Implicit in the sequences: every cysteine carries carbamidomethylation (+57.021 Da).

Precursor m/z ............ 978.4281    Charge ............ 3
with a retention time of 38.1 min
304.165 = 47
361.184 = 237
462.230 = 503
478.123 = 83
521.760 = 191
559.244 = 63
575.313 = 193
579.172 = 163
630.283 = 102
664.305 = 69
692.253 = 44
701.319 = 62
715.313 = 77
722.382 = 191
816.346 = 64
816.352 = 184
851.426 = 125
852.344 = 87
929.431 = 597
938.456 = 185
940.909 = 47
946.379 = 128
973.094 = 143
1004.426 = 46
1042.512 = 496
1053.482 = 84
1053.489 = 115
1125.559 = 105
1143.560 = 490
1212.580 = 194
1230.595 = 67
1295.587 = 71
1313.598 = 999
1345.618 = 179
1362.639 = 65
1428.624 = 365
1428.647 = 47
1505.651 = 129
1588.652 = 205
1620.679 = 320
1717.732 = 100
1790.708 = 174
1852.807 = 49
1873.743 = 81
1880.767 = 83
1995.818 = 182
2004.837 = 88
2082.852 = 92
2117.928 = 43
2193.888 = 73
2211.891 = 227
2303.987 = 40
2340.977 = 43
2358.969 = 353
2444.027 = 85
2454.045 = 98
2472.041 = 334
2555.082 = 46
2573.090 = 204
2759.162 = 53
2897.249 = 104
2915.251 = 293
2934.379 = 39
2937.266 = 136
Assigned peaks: y11 at 1313.598, b9 at 929.431, y4 at 462.230, b10 at 1042.512, b11 at 1143.560, y12 at 1428.624, b21 at 2358.969, b22 at 2472.041, b15 at 1620.679, y3 at 361.184, b20 at 2211.891, y13 at 1588.652, b23 at 2573.090, b12-18 at 1212.580, y5 at 575.313, b10^2 at 521.760, y6 at 722.382, y8 at 938.456, b18 at 1995.818, b13 at 1345.618, y15 at 1790.708, b14 at 1505.651, y16^2 at 946.379, y7 at 851.426, b11-18 at 1125.559, b6 at 630.283, b16 at 1717.732, b22-18 at 2454.045, b19 at 2082.852, y17 at 2004.837, y14^2 at 852.344, y9 at 1053.482, int(SDCD) at 478.123, y16-18 at 1873.743, b20-18 at 2193.888, y11-18 at 1295.587, b13-18^2 at 664.305, b12 at 1230.595, b8 at 816.346, b5 at 559.244, b7 at 701.319, b25 at 2759.162, b23-18 at 2555.082, y18 at 2117.928, y20 at 2303.987
Top candidate: RTDADAADLITSDCDPYDSEFITGER - 99%
Elemental formula: C121H185N33O50S | Calculated mass: 2932.2669 Da | Explained intensity: 83% | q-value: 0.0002 | From protein: Isocitrate lyase (aceA, P0A9G6) | Protein positions: 232-257 | Organism: Escherichia coli | Precursor neutral mass: 2932.262 Da | Peptide ends: one end was not made by the enzyme | Order not shown by the fragments: R1-D5, G24-E25

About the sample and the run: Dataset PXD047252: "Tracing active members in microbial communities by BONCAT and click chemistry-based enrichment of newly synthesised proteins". Organisms in this study: Saccharomyces cerevisiae and Escherichia coli str. K-12 substr. W3110. Conditions of this sample: extract: newly synthesised protein eluate (amino acid-blocked streptavidin beads). Digestion enzyme: trypsin. The peptides were measured on Bruker Daltonics timsTOF series.